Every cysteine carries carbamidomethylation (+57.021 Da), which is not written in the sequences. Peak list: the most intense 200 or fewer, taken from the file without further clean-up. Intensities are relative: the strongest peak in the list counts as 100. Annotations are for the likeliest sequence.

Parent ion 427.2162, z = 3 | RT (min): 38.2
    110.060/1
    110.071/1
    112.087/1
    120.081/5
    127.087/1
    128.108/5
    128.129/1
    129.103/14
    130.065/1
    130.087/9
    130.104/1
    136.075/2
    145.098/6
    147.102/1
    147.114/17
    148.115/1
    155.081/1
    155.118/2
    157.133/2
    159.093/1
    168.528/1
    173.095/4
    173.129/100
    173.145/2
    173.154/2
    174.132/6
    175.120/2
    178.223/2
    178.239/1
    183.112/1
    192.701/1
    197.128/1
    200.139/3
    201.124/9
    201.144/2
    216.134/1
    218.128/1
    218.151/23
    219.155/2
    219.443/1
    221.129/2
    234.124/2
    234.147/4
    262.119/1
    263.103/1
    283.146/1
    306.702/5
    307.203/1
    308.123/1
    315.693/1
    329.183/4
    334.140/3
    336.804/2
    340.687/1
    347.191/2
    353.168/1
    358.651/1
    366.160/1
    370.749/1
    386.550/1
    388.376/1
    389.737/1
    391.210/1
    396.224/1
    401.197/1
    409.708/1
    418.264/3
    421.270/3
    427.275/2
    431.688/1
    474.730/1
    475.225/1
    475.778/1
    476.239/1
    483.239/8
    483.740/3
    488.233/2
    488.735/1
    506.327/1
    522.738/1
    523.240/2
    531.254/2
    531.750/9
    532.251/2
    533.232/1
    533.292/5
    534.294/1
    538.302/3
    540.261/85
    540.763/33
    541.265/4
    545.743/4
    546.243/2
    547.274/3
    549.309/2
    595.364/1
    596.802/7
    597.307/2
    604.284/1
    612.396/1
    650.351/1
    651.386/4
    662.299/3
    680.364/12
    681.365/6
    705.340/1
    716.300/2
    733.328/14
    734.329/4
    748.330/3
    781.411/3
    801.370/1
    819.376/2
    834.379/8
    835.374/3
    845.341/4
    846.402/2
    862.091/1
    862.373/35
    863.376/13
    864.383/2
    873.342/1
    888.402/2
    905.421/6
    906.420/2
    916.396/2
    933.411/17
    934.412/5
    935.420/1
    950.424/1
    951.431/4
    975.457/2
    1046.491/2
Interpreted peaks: R-NH3 immonium = 112.087; F immonium = 120.081; y1-H2O = 129.103; y1-NH3 = 130.087; y1 = 147.114; y1 M+1 = 148.115; a2 = 173.129; a2 M+1 = 174.132; b2-H2O = 183.112; y2-H2O = 200.139; b2 = 201.124; y2 = 218.151; y2 M+1 = 219.155; internal NF-CO = 234.124; internal NF = 262.119; y3-H2O = 329.183; y3 = 347.191; y7-NH3(2+) = 401.197; y7(2+) = 409.708; y8-NH3(2+) = 474.730; y4 = 476.239; y8(2+) = 483.239; y8(2+) M+1 = 483.740; b9-H2O(2+) = 522.738; b9-NH3(2+) = 523.240; y9-H2O(2+) = 531.254; b9(2+) = 531.750; b9(2+) M+1 = 532.251; y9(2+) = 540.261; y9(2+) M+1 = 540.763; y9(2+) M+2 = 541.265; y5 = 547.274; y10(2+) = 596.802; y10(2+) M+1 = 597.307; y6 = 662.299; y7-NH3 = 801.370
Potential peptides:
#1 SINFRDAEEAK (prob. 0.99)
Chemical formula: C54H86N16O20
Cleavages seen: 10 of 10
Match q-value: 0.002
Source protein: Alpha-1-antiproteinase (SERPINA1, P34955)
Protein positions: 166-176
Neutral mass: 1278.627 Da
Cleavage: one end was not made by the enzyme
Residues the ladder does not order: none

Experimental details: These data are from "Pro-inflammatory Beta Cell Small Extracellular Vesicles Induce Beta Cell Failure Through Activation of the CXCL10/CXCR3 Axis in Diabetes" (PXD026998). Origin (species): Mus musculus. Conditions of this sample: strain: MIN6; material: small extracellular vesicles from beta cells; treatment: pro-inflammatory cytokines. Enzyme: trypsin. The fragmentation method was HCD, and the measurements were made on Orbitrap Fusion Lumos.